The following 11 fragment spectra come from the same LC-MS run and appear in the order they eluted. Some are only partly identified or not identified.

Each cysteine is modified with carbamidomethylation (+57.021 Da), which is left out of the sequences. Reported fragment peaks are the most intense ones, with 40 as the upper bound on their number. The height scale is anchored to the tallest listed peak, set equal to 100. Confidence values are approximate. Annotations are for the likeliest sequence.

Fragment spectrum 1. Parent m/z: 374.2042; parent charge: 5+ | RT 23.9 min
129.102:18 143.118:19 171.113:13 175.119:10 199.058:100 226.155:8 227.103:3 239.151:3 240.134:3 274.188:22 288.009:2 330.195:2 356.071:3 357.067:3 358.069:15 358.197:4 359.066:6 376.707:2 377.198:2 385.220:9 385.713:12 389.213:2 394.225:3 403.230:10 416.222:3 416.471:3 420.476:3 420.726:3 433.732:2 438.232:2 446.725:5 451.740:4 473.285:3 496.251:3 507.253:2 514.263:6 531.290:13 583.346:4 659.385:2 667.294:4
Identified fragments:
| m/z | ion |
|---|---|
| 175.119 | y1 |
| 274.188 | y2 |
| 403.230 | y3 |
| 531.290 | y4 |
| 659.385 | y5 |
| 330.195 | y5²⁺ |
| 394.225 | y6²⁺ |
| 451.740 | y7²⁺ |
| 171.113 | b2 |
| 385.220 | y3-H2O |
| 514.263 | y4-NH3 |
| 385.713 | y6-NH3²⁺ |
| 507.253 | y8-H2O²⁺ |
| 143.118 | a2 |
Peptide: VAPKPELTEDQKQEVR (0.99)
Source protein: Centrin-1 (CETN1, Q12798) | Protein's organism: Homo sapiens

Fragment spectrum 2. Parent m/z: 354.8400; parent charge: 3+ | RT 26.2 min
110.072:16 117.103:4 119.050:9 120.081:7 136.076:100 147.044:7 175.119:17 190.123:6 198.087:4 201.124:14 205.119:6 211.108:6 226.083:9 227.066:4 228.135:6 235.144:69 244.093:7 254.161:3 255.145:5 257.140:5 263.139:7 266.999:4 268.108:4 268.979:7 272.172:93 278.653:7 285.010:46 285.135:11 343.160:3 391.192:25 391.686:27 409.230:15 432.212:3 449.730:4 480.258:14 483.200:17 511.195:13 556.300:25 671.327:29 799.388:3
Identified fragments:
| m/z | ion |
|---|---|
| 175.119 | y1 |
| 272.172 | y2 |
| 409.230 | y3 |
| 205.119 | y3²⁺ |
| 556.300 | y4 |
| 278.653 | y4²⁺ |
| 671.327 | y5 |
| 799.388 | y6 |
| 449.730 | y7²⁺ |
| 263.139 | b2 |
| 254.161 | y2-H2O |
| 255.145 | y2-NH3 |
| 391.686 | y6-NH3²⁺ |
| 235.144 | a2 |
| 228.135 | int VQ |
| 244.093 | int QD |
| 257.140 | int FH-CO |
| 285.135 | int FH |
| 343.160 | int VQD |
| 110.072 | imm(H) |
| 120.081 | imm(F) |
| 136.076 | imm(Y) |
Peptide: YVQDFHPR with an M+1 precursor (0.80) / YVQ(deam)DFHPR (0.10)
A deamidated peptide is hard to tell from a heavier isotope of the unmodified one.
Source protein: Protein SCO2 homolog, mitochondrial (SCO2, O43819) | Protein's organism: Homo sapiens

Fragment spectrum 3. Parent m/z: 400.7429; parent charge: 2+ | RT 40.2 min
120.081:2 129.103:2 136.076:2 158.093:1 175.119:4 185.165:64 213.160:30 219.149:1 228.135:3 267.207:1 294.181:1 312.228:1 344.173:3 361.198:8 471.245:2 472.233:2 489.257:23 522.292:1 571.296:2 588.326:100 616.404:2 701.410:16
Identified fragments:
| m/z | ion |
|---|---|
| 175.119 | y1 |
| 361.198 | y2 |
| 489.257 | y3 |
| 588.326 | y4 |
| 701.410 | y5 |
| 213.160 | b2 |
| 312.228 | b3 |
| 158.093 | y1-NH3 |
| 344.173 | y2-NH3 |
| 471.245 | y3-H2O |
| 472.233 | y3-NH3 |
| 571.296 | y4-NH3 |
| 185.165 | a2 |
| 228.135 | int VQ |
Peptide: VLVQWR (0.99)

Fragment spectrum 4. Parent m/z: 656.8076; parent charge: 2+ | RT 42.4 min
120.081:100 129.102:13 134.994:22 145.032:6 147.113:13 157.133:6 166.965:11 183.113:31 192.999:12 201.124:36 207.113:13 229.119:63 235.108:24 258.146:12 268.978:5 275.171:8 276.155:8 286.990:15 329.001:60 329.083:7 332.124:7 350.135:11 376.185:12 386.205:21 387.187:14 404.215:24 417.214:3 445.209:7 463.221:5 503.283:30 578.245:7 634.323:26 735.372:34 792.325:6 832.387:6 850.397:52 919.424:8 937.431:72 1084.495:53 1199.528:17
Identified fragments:
| m/z | ion |
|---|---|
| 147.113 | y1 |
| 276.155 | y2 |
| 404.215 | y3 |
| 503.283 | y4 |
| 634.323 | y5 |
| 735.372 | y6 |
| 850.397 | y7 |
| 937.431 | y8 |
| 1084.495 | y9 |
| 1199.528 | y10 |
| 229.119 | b2 |
| 376.185 | b3 |
| 463.221 | b4 |
| 578.245 | b5 |
| 129.102 | y1-H2O |
| 258.146 | y2-H2O |
| 386.205 | y3-H2O |
| 387.187 | y3-NH3 |
| 832.387 | y7-H2O |
| 919.424 | y8-H2O |
| 445.209 | b4-H2O |
| 792.325 | b7-H2O |
| 201.124 | a2 |
| 207.113 | int FS-CO |
| 235.108 | int FS |
| 332.124 | int DFS-H2O |
| 350.135 | int DFS |
| 120.081 | imm(F) |
Peptide: LDFSDTMVQQ(deam)K (0.85) / LDFSDTMVQ(deam)QK (0.15)
The fragments leave the site open.
Source protein: Serine/threonine-protein kinase N2 (PKN2, Q16513) | Protein's organism: Homo sapiens

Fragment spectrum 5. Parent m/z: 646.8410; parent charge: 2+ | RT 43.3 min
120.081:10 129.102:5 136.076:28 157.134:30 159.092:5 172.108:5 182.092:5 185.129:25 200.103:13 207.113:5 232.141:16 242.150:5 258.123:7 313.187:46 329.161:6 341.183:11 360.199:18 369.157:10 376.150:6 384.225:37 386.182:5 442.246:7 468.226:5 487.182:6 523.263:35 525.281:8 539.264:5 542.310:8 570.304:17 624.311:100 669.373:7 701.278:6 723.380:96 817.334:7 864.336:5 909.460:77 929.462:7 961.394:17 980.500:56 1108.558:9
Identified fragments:
| m/z | ion |
|---|---|
| 232.141 | y2 |
| 360.199 | y3 |
| 523.263 | y4 |
| 624.311 | y5 |
| 723.380 | y6 |
| 909.460 | y7 |
| 980.500 | y8 |
| 1108.558 | y9 |
| 185.129 | b2 |
| 313.187 | b3 |
| 384.225 | b4 |
| 570.304 | b5 |
| 669.373 | b6 |
| 157.134 | a2 |
| 542.310 | a5 |
| 172.108 | int QA-CO |
| 200.103 | int QA |
| 242.150 | int LQ |
| 258.123 | int AW |
| 386.182 | int QAW |
| 136.076 | imm(Y) |
| 159.092 | imm(W) |
Peptide: ALQAWVTYQGR (0.99)
Source protein: Protein SFI1 homolog (SFI1, A8K8P3) | Protein's organism: Homo sapiens

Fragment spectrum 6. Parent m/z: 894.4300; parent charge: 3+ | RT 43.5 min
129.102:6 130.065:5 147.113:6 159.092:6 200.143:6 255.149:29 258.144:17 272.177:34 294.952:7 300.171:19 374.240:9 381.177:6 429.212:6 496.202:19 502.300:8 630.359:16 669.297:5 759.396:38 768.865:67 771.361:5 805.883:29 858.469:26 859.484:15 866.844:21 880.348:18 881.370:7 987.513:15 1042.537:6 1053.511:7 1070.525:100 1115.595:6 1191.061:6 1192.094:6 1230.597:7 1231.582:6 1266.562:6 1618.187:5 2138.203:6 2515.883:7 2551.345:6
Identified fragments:
| m/z | ion |
|---|---|
| 147.113 | y1 |
| 374.240 | y3 |
| 502.300 | y4 |
| 630.359 | y5 |
| 759.396 | y6 |
| 858.469 | y7 |
| 987.513 | y8 |
| 1230.597 | y10 |
| 805.883 | y14²⁺ |
| 1191.061 | y20²⁺ |
| 300.171 | b2 |
| 429.212 | b3 |
| 1070.525 | b8 |
| 129.102 | y1-H2O |
| 258.144 | y2-NH3 |
| 1053.511 | b8-NH3 |
| 272.177 | a2 |
| 1042.537 | a8 |
| 381.177 | int EPGP |
| 496.202 | int PGPED |
| 159.092 | imm(W) |
Peptide: WLELNREEPGPEDQEVEQQVQK with an M+1 precursor (0.90)
Source protein: Protein SFI1 homolog (SFI1, A8K8P3) | Protein's organism: Homo sapiens

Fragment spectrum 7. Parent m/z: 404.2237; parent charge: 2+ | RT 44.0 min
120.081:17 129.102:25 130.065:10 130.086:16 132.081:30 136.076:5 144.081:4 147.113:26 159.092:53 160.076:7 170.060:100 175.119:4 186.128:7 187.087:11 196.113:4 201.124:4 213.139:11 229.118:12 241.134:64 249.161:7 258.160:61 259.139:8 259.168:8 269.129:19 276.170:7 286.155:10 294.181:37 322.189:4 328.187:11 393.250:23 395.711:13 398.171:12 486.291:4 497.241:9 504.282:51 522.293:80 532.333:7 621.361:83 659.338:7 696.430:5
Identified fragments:
| m/z | ion |
|---|---|
| 147.113 | y1 |
| 294.181 | y2 |
| 393.250 | y3 |
| 522.293 | y4 |
| 621.361 | y5 |
| 286.155 | b2 |
| 129.102 | y1-H2O |
| 130.086 | y1-NH3 |
| 276.170 | y2-H2O |
| 504.282 | y4-H2O |
| 258.160 | a2 |
| 395.711 | precursor-NH3²⁺ |
| 201.124 | int VE-CO |
| 229.118 | int VE |
| 328.187 | int VEV |
| 120.081 | imm(F) |
| 159.092 | imm(W) |
Peptide: WVEVFK (0.99)
Source protein: EF-hand calcium-binding domain-containing protein 11 (EFCAB11, Q9BUY7) | Protein's organism: Homo sapiens

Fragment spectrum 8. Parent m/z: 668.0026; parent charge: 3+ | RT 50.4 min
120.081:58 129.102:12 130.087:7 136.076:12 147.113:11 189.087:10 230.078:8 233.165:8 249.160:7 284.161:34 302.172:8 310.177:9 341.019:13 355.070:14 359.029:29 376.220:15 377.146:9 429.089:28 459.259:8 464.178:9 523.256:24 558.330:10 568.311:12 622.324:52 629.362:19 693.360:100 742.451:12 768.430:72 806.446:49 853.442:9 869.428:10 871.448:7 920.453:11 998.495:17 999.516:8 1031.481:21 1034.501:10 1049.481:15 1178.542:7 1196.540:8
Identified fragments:
| m/z | ion |
|---|---|
| 147.113 | y1 |
| 376.220 | y3 |
| 523.256 | y4 |
| 622.324 | y5 |
| 693.360 | y6 |
| 806.446 | y7 |
| 129.102 | y1-H2O |
| 130.087 | y1-NH3 |
| 459.259 | y4-CH4SO |
| 629.362 | y6-CH4SO |
| 742.451 | y7-CH4SO |
| 568.311 | b6-H2O |
| 1031.481 | b10-H2O |
| 1178.542 | b11-H2O |
| 230.078 | int ND |
| 377.146 | int FND |
| 464.178 | int SFND |
| 120.081 | imm(F) |
Peptide: EGTGKISFNDFLAVM(ox)TQK (0.90)
Source protein: Centrin-1 (CETN1, Q12798) | Protein's organism: Homo sapiens

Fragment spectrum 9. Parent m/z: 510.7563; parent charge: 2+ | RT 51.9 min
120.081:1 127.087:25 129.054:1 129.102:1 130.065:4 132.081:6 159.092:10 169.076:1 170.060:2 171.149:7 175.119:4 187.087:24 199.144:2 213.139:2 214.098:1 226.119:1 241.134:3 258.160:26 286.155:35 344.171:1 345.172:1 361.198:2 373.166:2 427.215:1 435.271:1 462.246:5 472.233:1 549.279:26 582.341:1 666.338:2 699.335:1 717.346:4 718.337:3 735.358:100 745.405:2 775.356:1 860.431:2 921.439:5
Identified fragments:
| m/z | ion |
|---|---|
| 175.119 | y1 |
| 361.198 | y2 |
| 462.246 | y3 |
| 549.279 | y4 |
| 735.358 | y5 |
| 921.439 | y6 |
| 286.155 | b2 |
| 472.233 | b3 |
| 344.171 | y2-NH3 |
| 717.346 | y5-H2O |
| 718.337 | y5-NH3 |
| 258.160 | a2 |
| 345.172 | int WW-CO |
| 373.166 | int WW |
| 159.092 | imm(W) |
Peptide: VWWSTWR (0.99)
Source protein: Protein SFI1 homolog (SFI1, A8K8P3) | Protein's organism: Homo sapiens

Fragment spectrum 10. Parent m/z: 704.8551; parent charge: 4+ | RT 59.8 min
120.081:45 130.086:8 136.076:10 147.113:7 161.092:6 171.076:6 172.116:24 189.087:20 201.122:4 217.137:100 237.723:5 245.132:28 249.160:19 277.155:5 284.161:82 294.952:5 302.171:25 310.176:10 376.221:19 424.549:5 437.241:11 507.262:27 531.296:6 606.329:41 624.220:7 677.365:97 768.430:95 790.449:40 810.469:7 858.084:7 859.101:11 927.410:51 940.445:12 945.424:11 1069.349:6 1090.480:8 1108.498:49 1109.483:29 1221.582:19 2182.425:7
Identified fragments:
| m/z | ion |
|---|---|
| 147.113 | y1 |
| 376.221 | y3 |
| 507.262 | y4 |
| 606.329 | y5 |
| 677.365 | y6 |
| 790.449 | y7 |
| 245.132 | b2 |
| 940.445 | b17²⁺ |
| 130.086 | y1-NH3 |
| 217.137 | a2 |
| 201.122 | int IS |
| 120.081 | imm(F) |
Peptide: MISEVDREGTGKISFNDFLAVMTQK (0.90)
Source protein: Centrin-1 (CETN1, Q12798) | Protein's organism: Homo sapiens

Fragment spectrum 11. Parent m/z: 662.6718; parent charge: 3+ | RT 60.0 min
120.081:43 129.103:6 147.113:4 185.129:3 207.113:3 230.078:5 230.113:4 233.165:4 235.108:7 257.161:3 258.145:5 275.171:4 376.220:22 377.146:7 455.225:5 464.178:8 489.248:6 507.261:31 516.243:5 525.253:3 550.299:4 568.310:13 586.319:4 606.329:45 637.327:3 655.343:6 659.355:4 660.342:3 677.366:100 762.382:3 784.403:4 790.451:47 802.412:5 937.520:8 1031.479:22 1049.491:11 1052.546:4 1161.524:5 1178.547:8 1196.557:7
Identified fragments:
| m/z | ion |
|---|---|
| 147.113 | y1 |
| 275.171 | y2 |
| 376.220 | y3 |
| 507.261 | y4 |
| 606.329 | y5 |
| 677.366 | y6 |
| 790.451 | y7 |
| 937.520 | y8 |
| 1052.546 | y9 |
| 586.319 | b6 |
| 1049.491 | b10 |
| 525.253 | b10²⁺ |
| 1196.557 | b11 |
| 129.103 | y1-H2O |
| 257.161 | y2-H2O |
| 258.145 | y2-NH3 |
| 489.248 | y4-H2O |
| 659.355 | y6-H2O |
| 660.342 | y6-NH3 |
| 455.225 | b5-H2O |
| 568.310 | b6-H2O |
| 655.343 | b7-H2O |
| 802.412 | b8-H2O |
| 1031.479 | b10-H2O |
| 516.243 | b10-H2O²⁺ |
| 1178.547 | b11-H2O |
| 185.129 | int LA |
| 207.113 | int SF-CO |
| 230.078 | int ND |
| 230.113 | int TQ |
| 235.108 | int SF |
| 377.146 | int FND |
| 464.178 | int SFND |
| 120.081 | imm(F) |
Peptide: EGTGKISFNDFLAVMTQK (0.99)
Source protein: Centrin-1 (CETN1, Q12798) | Protein's organism: Homo sapiens

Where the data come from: The sample originates from Homo sapiens. Enzyme: trypsin. Fragmented by HCD.